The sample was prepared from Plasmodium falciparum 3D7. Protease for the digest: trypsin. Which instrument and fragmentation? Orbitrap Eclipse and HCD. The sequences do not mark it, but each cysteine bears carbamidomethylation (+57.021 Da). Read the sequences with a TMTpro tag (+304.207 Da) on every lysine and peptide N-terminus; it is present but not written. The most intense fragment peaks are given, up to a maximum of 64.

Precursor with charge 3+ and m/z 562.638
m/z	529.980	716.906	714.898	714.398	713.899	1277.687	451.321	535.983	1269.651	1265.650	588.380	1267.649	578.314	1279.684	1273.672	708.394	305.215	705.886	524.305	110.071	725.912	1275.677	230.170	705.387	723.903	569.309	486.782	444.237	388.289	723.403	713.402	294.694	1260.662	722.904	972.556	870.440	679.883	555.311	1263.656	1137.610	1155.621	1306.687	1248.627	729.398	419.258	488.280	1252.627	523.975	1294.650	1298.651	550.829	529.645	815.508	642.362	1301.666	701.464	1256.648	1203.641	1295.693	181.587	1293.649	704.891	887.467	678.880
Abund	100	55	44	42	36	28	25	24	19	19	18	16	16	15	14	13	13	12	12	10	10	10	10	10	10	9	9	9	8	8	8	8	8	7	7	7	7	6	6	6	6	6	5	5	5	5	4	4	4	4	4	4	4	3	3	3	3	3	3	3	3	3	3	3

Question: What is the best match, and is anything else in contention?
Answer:
#1 NS(+79.97)RENIHK - 99%

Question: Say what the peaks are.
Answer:
  529.98 precursor-H3PO4³⁺
  451.32 y1
  588.38 y2
  1267.65 y7
  305.22 cleaved tag
  110.07 H immonium
  569.31 b7-H3PO4²⁺
  444.24 b5-H3PO4²⁺
  294.69 y2²⁺
  1137.61 b7-H3PO4
  419.26 b1
  488.28 b2-H3PO4
  550.83 y6²⁺
  815.51 y4
  701.46 y3
  887.47 b5-H3PO4